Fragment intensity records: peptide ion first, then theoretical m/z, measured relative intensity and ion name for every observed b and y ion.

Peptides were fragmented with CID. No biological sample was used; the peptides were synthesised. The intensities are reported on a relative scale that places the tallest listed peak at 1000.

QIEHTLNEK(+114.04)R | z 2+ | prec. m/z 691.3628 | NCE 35
1) 242.150|60 b2
2) 371.193|80 b3
3) 417.257|1000 y2
4) 418.717|200 b7++
5) 483.238|20 b8++
6) 506.270|400 y7++
7) 508.251|100 b4
8) 546.299|350 y3
9) 570.791|550 y8++
10) 609.299|130 b5
11) 627.333|250 y9++
12) 660.342|870 y4
13) 722.383|130 b6
14) 773.426|580 y5
15) 836.426|10 b7
16) 874.474|800 y6
17) 965.469|290 b8
18) 1011.533|340 y7
19) 1140.576|190 y8
20) 1207.607|60 b9

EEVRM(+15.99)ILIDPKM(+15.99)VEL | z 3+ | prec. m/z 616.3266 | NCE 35
1) 261.145|20 y2
2) 366.702|20 y6++
3) 387.694|10 b6++
4) 424.215|20 y7++
5) 444.236|80 b7++
6) 480.757|20 y8++
7) 500.778|50 b8++
8) 558.292|60 b9++
9) 606.818|30 b10++
10) 732.396|70 y6
11) 744.383|50 b12++
12) 774.381|10 b6
13) 793.918|230 b13++
14) 794.944|40 y13++
15) 847.423|50 y7
16) 858.439|1000 b14++
17) 859.465|210 y14++
18) 887.466|30 b7
19) 960.507|40 y8
20) 1000.550|20 b8
21) 1115.577|20 b9

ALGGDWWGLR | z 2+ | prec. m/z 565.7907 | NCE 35
1) 175.119|30 y1
2) 185.128|110 b2
3) 242.150|30 b3
4) 288.203|20 y2
5) 299.171|30 b4
6) 345.224|190 y3
7) 414.198|70 b5
8) 416.709|50 y6++
9) 445.219|20 y7++
10) 473.730|360 y8++
11) 530.272|140 y9++
12) 531.304|360 y4
13) 600.278|120 b6
14) 717.383|120 y5
15) 786.357|90 b7
16) 832.410|140 y6
17) 889.432|100 y7
18) 946.453|1000 y8
19) 956.462|50 b9

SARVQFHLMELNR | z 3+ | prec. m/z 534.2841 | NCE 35
1) 175.119|30 y1
2) 289.162|30 y2
3) 315.178|20 b3
4) 331.668|20 y5++
5) 388.210|40 y6++
6) 402.246|170 y3
7) 414.246|1000 b4
8) 456.740|340 y7++
9) 470.262|760 b8++
10) 531.289|20 y4
11) 542.305|80 b5
12) 600.303|190 b10++
13) 643.837|30 y10++
14) 656.845|80 b11++
15) 662.329|920 y5
16) 689.373|330 b6
17) 713.867|90 b12++
18) 721.888|10 y11++
19) 757.406|20 y12++
20) 775.413|540 y6
21) 826.432|160 b7
22) 912.472|30 y7
23) 939.516|80 b8